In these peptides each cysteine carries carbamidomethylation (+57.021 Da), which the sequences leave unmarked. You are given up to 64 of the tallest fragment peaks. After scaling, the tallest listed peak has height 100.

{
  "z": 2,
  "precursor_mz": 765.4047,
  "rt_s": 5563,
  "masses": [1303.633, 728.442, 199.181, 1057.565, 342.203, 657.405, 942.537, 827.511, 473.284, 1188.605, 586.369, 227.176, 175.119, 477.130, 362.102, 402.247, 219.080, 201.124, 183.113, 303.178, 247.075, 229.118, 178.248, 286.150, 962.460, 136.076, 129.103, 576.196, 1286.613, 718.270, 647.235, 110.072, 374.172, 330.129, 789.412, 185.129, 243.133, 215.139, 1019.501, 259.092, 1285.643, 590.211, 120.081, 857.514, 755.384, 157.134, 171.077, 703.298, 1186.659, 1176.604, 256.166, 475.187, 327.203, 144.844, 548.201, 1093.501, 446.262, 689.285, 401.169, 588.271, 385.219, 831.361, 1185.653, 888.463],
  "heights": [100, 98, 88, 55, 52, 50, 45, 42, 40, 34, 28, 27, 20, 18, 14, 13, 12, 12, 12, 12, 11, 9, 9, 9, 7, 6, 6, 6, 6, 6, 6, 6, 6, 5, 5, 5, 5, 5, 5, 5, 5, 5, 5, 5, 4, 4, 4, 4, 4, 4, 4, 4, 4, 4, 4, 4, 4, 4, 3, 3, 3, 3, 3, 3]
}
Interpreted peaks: y12 at 1303.633; y7 at 728.442; a2 at 199.181; y10 at 1057.565; b3 at 342.203; y6 at 657.405; y9 at 942.537; y8 at 827.511; y4 at 473.284; y11 at 1188.605; y5 at 586.369; b2 at 227.176; y1 at 175.119; internal DMDD at 477.130; internal DMD at 362.102; y3 at 402.247; internal DM-28 at 219.080; internal ID-28 at 201.124; y2 at 303.178; internal DM at 247.075; internal ID at 229.118; y2-17 at 286.150; y12-17 at 1286.613; internal DDV at 330.129; internal AI at 185.129; internal AI-28 at 157.134; b6 at 703.298; internal AAI at 256.166; internal IDMD at 475.187; internal AAIA at 327.203; internal DDVA at 401.169; b5 at 588.271; y3-17 at 385.219
Potential peptides:
1. LIDMDDVAAIAVQR - 0.99
Formula: C65H112N18O22S
Calculated mass: 1528.7919 Da
Matched intensity: 84%
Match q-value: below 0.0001
Residues whose order the peaks leave open: none

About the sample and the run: This one is from Moorella thermoacetica ATCC 39073. Sample conditions: strain: ATCC 39073. The enzyme used for digestion was trypsin. Instrument: Orbitrap Fusion Lumos; fragmentation: HCD.